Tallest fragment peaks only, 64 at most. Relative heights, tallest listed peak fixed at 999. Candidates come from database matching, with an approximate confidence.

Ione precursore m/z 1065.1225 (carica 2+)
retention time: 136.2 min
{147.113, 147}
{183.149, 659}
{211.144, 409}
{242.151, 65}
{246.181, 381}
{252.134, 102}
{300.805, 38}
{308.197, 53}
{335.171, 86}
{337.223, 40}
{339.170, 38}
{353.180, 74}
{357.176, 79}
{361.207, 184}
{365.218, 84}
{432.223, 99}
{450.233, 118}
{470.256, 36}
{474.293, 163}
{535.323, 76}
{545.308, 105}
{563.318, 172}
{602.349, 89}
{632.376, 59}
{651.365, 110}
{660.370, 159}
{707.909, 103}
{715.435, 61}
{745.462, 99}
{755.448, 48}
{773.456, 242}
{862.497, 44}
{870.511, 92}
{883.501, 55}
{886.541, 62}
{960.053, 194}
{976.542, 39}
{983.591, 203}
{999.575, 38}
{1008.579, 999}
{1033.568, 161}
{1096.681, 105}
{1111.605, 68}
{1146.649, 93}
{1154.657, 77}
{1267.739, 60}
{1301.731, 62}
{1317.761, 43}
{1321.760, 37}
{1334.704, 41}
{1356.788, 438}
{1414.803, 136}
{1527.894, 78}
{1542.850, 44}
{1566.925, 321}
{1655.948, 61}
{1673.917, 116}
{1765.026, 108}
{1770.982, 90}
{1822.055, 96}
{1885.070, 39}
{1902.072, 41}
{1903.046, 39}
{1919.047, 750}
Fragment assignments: 147.113: y1+ +K | 246.181: y2+ +V | 361.207: y3+ +D | 474.293: y4+ +I | 602.349: y5+ +Q | 715.435: y6+ +L | 862.497: y7+ +F | 976.542: y8+ +N | 1033.568: y9+ +G | 1146.649: y10+ +I | 1356.788: y12+ +PI | 1566.925: y14+ +PL | 1765.026: y16+ +PT | 1822.055: y17+ +G | 960.053: y18++ +P | 1008.579: y19++ +P | 211.144: b2+ +LP | 308.197: b3+ +P | 365.218: b4+ +G | 563.318: b6+ +PT | 660.370: b7+ +P | 773.456: b8+ +L | 870.511: b9+ +P | 983.591: b10+ +I | 1096.681: b11+ +I | 1267.739: b13+ +GN | 1414.803: b14+ +F | 1527.894: b15+ +L | 1655.948: b16+ +Q | 1902.072: y18-NH3+ | 999.575: y19-H2O++ | 545.308: b6-H2O+ | 755.448: b8-H2O+ | 183.149: a2+ | 337.223: a4+ | 535.323: a6+ | 632.376: a7+ | 745.462: a8+ | 242.151: int(LQ) | 252.134: int(PPG) | 353.180: int(PGPT) | 357.176: int(QID) | 432.223: int(IGNF) | 450.233: int(PPGPT)
Best candidate: LPPGPTPLPIIGNFLQIDVK (prob. 0.99)
Elemental formula: C102H165N23O26
Precursor error: +0.4 ppm
Backbone bonds with an ion: 18 of 19
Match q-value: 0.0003
Order taken from the database: P5-T6

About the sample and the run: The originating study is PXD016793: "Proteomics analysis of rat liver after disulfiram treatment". Biological source: Rattus norvegicus. The proteins were cleaved with trypsin. For these measurements the instrument was Q Exactive and fragmentation was done by HCD.